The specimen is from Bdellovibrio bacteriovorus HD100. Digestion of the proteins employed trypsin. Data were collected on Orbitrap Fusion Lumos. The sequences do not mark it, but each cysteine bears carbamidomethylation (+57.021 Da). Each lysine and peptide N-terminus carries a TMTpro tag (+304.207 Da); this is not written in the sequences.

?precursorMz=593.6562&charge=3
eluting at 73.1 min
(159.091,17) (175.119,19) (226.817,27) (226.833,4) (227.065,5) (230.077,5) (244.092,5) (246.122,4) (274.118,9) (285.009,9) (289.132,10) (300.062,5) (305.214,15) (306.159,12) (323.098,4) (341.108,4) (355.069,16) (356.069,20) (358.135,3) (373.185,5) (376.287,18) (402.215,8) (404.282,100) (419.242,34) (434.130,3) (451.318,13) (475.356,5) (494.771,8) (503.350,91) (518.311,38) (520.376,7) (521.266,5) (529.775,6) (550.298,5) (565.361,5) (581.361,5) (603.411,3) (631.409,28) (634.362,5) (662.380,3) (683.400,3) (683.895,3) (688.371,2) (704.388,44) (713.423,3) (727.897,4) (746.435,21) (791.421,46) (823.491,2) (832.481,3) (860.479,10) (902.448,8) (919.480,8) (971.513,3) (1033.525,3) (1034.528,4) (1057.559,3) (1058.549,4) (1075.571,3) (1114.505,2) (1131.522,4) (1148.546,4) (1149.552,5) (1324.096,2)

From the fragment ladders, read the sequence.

Precursor record: m/z 593.6562 | charge 3+ | neutral mass 1777.947 Da.

Start at 19.018 (water plus a proton) and follow the y series from the C-terminus:
y1 175.119: +156.101 = R
y2 306.159: +131.040 = M
y3 419.242: +113.083 = L/I
y4 518.311: +99.069 = V
y5 704.388: +186.077 = W
y6 791.421: +87.033 = S
y7 919.480: +128.059 = Q
y8 1033.525: +114.045 = N
y9 1148.546: +115.021 = D
Last y ion to MH+: 630.41 = a stretch that the mass alone does not identify

Stepping through the b ions from the N-terminus, beginning from a proton (1.007):
b1 404.282: +403.275 = V with the terminal +304.21
b2 503.350: +99.068 = V
b3 631.409: +128.059 = Q
b4 746.435: +115.026 = D
b5 860.479: +114.044 = N
b7 1075.571: +215.092 = possibly N + T, or Q + S (order not shown)

The spectrum matches VVQDNQSWVLMR, whose calculated mass is 1777.947 Da. Note that the steps do not separate L from I.

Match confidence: confident
Fragment ions:
159.091	immonium W
175.119	y1
230.077	internal DN
244.092	internal QD
246.122	internal SW-CO
274.118	internal SW
289.132	y2-NH3
305.214	intact tag
306.159	y2
358.135	internal QDN
373.185	internal SWV
376.287	a1
402.215	y3-NH3
404.282	b1
419.242	y3
475.356	a2
503.350	b2
518.311	y4
603.411	a3
631.409	b3
704.388	y5
746.435	b4
791.421	y6
832.481	a5
860.479	b5
902.448	y7-NH3
919.480	y7
971.513	b6-NH3
1033.525	y8
1034.528	y8 iso1
1057.559	b7-H2O
1058.549	b7-NH3
1075.571	b7
1131.522	y9-NH3
1148.546	y9
1149.552	y9 iso1